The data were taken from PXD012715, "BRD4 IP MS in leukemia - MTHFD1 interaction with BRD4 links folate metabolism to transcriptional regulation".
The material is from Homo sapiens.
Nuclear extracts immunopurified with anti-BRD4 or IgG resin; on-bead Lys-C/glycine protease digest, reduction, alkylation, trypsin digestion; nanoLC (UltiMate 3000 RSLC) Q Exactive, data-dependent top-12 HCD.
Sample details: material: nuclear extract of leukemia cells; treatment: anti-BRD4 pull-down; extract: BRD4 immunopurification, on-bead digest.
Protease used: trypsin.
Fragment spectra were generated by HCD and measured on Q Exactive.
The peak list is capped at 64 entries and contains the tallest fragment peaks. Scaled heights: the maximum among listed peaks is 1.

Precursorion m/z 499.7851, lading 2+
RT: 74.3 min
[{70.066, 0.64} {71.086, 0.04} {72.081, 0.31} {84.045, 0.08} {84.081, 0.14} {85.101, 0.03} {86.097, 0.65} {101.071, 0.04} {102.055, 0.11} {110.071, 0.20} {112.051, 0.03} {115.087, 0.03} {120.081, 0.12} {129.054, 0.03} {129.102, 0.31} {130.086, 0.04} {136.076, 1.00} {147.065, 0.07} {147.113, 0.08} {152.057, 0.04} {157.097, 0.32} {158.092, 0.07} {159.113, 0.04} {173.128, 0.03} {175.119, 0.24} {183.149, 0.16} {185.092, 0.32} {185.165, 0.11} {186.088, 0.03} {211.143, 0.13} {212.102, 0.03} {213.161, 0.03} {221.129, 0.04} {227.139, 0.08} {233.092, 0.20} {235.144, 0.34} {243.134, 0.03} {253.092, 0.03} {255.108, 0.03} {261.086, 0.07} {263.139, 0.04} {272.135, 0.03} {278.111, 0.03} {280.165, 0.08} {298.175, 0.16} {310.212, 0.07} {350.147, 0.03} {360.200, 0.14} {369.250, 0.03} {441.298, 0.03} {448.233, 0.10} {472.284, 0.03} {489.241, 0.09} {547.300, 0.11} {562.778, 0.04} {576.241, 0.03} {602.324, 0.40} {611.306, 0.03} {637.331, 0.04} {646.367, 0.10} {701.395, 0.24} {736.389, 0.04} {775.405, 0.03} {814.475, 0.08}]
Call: SPLVLEANR (0.99)
PTMs: none | Formula: C43H75N13O14 | Matched intensity: 54% | Backbone bonds with an ion: 6 of 8 | Protein: Ubiquitin carboxyl-terminal hydrolase BAP1 (BAP1, Q92560) | Residues: 292-300 | Neutral mass: 997.556 Da | Order not shown by the fragments: S1-P2, A7-N8
Matched peaks: 175.119 (y1); 360.200 (y3); 489.241 (y4); 602.324 (y5); 701.395 (y6); 814.475 (y7); 185.092 (b2); 298.175 (b3); 158.092 (y1-NH3); 272.135 (y2-NH3); 280.165 (b3-H2O); 157.097 (a2); 183.149 (int. PL-CO); 185.165 (int. LV-CO); 186.088 (int. AN); 211.143 (int. PL); 213.161 (int. LV); 243.134 (int. LE); 310.212 (int. PLV); 70.066 (imm. P); 72.081 (imm. V); 84.045 (imm. E-H2O); 86.097 (imm. L/I); 102.055 (imm. E)